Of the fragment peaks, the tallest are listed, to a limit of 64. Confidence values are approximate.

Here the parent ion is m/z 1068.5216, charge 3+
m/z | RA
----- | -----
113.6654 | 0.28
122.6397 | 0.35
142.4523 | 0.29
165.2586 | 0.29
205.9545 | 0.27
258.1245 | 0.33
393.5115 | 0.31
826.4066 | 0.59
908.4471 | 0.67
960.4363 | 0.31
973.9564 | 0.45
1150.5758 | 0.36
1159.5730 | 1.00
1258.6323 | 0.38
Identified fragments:
1159.5730,y11
1258.6323,y12 +V
908.4471,b8
1150.5758,b10 +EL
826.4066,b15(2+)
Putative peptide: EIIDGKHDELPEGAFYMVGDINEAVENAK, 0.60

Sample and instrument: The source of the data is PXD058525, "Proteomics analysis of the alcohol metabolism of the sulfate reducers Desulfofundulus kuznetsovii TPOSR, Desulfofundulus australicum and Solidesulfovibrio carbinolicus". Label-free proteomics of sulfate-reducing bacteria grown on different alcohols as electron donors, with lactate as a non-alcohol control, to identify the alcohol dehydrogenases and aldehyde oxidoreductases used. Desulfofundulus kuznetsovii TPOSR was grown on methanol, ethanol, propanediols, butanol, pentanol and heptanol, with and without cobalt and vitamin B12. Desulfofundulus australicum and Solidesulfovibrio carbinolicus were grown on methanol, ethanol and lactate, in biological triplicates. Recorded for this sample: material: cells; genotype: wild type; treatment: electron donor: ethanol; dose: 20 mM; medium: sulfate basal medium with cobalt and vitamin B12; time: mid-exponential phase. Proteins were subjected to digestion with trypsin. The instrument was Orbitrap Exploris 480, and the fragmentation method was HCD.